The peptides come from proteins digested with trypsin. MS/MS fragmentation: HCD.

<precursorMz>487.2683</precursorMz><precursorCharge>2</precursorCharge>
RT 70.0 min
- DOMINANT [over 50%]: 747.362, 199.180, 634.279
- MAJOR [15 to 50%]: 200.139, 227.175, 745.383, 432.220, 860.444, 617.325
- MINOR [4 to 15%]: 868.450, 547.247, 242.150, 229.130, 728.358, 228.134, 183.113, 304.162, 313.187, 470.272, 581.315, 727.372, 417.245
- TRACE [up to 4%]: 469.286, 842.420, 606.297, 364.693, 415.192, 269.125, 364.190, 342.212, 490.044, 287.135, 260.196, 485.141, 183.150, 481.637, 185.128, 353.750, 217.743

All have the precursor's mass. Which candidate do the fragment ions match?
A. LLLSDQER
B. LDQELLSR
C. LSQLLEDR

A = LLLSDQER.

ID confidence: 0.99
What each peak is:
ion	m/z
a(2)	199.180
b(2)	227.175
y(2)-NH3	287.135
y(2)	304.162
y(3)-NH3	415.192
y(3)	432.220
y(4)	547.247
y(5)	634.279
y(6)	747.362
y(7)	860.444